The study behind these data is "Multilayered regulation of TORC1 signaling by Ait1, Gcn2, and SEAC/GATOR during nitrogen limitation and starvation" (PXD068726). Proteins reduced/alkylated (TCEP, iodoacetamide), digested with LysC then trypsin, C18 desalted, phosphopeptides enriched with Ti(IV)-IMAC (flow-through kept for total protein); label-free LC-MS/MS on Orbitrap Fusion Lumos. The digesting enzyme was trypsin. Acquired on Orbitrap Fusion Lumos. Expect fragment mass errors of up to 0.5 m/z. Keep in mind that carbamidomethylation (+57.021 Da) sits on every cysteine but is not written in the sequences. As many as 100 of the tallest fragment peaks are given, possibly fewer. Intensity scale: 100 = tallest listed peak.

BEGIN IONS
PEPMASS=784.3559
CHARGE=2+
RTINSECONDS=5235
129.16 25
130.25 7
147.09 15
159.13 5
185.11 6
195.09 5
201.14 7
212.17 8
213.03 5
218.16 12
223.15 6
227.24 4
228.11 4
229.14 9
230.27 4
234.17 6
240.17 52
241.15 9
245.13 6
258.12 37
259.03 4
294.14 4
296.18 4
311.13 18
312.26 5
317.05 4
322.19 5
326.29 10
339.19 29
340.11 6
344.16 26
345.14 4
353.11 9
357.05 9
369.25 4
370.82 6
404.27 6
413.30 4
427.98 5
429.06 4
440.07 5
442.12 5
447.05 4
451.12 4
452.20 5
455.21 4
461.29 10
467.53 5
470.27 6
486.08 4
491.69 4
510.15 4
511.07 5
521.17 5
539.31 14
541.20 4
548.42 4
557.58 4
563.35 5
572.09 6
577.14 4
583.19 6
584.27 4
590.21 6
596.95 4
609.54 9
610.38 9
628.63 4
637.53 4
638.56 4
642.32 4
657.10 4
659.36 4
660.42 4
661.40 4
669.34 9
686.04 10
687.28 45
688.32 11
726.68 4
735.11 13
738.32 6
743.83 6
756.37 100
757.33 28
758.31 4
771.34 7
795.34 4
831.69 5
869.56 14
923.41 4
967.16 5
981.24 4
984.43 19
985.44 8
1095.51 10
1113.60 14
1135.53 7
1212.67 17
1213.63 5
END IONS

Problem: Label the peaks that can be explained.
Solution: {"y1": 147.09, "y2": 218.16, "y4": 404.27, "y5": 461.29, "y7": 757.33, "b2": 258.12, "b3": 357.05, "y1-H2O": 129.16, "y2-NH3": 201.14, "y7-H3PO4": 659.36, "y8-H3PO4": 756.37, "y9-H3PO4": 869.56, "y10-H3PO4": 984.43, "y11-H3PO4": 1113.60, "y12-H3PO4": 1212.67, "b2-H2O": 240.17, "b3-H2O": 339.19, "b5-H2O": 583.19, "y7 M+1": 758.31, "y10-H3PO4 M+1": 985.44, "y12-H3PO4 M+1": 1213.63}

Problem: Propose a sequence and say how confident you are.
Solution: {"EQVEDIPS[Phospho]EGSVAK": "strong, 90%", "EQVEDIPSEGS[Phospho]VAK": "very weak, 5%"}
Same sequence; the site is what is uncertain.

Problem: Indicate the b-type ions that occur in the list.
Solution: b2 and b3.